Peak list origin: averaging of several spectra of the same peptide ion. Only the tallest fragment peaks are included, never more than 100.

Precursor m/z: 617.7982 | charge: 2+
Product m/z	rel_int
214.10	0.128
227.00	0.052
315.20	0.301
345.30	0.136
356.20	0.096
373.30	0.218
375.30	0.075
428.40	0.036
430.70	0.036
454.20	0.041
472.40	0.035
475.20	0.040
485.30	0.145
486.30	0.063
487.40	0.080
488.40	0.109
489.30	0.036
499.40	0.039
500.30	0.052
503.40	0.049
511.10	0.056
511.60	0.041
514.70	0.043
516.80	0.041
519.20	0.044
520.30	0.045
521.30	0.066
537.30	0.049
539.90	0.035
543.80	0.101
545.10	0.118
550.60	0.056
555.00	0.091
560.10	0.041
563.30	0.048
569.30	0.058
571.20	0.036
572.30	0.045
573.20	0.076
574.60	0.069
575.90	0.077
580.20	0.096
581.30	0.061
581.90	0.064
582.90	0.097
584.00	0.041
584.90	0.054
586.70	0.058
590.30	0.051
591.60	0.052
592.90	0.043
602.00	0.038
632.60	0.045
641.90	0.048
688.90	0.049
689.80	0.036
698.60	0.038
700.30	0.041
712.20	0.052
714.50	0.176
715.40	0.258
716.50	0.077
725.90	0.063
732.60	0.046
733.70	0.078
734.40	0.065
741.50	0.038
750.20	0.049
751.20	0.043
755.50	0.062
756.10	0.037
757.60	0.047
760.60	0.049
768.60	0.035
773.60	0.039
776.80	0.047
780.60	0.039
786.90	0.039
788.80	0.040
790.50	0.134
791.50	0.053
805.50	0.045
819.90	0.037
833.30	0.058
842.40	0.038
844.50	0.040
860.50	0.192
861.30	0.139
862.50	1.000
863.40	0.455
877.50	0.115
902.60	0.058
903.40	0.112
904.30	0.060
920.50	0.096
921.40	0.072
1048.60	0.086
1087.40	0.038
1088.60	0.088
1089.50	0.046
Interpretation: WWFDDGLPAK (99%)
Elemental formula: C61H79N13O15
Explained intensity: 39%
Protein's organism: Schizosaccharomyces pombe
Labelled peaks:
315.20	y3
345.30	a2
356.20	b2-NH3
373.30	b2
428.40	y4
485.30	y5
486.30	y5 isotope
520.30	b3
715.40	y7
716.50	y7 isotope
844.50	y8-H2O
862.50	y8
863.40	y8 isotope
920.50	b7
921.40	b7 isotope
1048.60	y9
1088.60	b9
1089.50	b9 isotope

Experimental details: This one is from Schizosaccharomyces pombe. Dissociation method: CID. MS2 resolution: low (0.5 m/z tolerance).